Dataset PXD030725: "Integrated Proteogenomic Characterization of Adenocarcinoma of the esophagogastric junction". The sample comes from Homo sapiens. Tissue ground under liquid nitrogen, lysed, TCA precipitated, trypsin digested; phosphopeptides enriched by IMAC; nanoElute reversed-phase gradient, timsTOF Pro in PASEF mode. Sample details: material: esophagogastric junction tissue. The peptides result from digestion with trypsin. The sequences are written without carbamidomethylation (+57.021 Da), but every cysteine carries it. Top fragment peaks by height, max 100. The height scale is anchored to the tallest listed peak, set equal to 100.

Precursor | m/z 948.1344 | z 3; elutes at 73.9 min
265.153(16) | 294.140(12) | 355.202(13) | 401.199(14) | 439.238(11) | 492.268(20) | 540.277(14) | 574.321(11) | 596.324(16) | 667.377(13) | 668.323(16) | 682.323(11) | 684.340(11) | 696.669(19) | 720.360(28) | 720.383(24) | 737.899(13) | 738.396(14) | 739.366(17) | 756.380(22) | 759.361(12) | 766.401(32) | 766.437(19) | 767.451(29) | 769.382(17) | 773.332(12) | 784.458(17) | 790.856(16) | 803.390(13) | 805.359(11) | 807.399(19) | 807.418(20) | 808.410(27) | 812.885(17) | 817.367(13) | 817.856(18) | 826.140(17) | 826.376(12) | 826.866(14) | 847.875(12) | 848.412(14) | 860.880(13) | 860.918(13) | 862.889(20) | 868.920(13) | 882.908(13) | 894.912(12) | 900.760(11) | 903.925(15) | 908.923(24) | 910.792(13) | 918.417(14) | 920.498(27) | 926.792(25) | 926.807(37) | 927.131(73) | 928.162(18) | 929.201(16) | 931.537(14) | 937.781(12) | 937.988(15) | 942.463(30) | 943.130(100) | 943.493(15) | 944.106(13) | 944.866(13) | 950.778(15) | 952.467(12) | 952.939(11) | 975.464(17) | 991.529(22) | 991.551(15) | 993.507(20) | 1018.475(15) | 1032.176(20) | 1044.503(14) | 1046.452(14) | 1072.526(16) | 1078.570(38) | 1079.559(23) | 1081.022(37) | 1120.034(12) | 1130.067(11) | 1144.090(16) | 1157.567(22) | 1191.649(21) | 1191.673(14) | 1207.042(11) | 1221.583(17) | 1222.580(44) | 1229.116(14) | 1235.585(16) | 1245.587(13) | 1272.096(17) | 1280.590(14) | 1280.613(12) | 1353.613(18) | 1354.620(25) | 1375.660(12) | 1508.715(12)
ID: DALTNAVAHVDDM[Oxidation]PNALSALSDLHAHK [65%]; DALTNAVAHVDDMP[Oxidation]NALSALSDLHAHK [30%]
Too few site-determining ions to place the modification firmly.
From protein: Hemoglobin subunit alpha (HBA1, P69905) | Residues: 65-91 | Species: Homo sapiens | Observed mass: 2841.381 Da
Peak annotations (top candidate): 927.131 -> prec-CH4SO 3+ iso1, 1222.580 -> b12, 1078.570 -> y10, 942.463 -> prec-NH3 3+, 920.498 -> y8, 926.792 -> prec-CH4SO 3+, 720.383 -> y6, 991.529 -> y9, 756.380 -> b8, 1191.649 -> y11, 807.418 -> y7, 492.268 -> y4, 817.856 -> b16-NH3 2+, 739.366 -> b8-NH3, 1272.096 -> y24 2+, 1221.583 -> y23 2+, 975.464 -> y18 2+, 596.324 -> y11 2+, 668.323 -> b7-NH3, 1235.585 -> b24-H2O 2+, 790.856 -> b15 2+, 1018.475 -> b20 2+, 401.199 -> b4, 848.412 -> y24 3+, 817.367 -> b16-H2O 2+, 355.202 -> y3, 882.908 -> b17 2+, 826.376 -> b16 2+, 1120.034 -> y21-H2O 2+, 952.939 -> b19-H2O 2+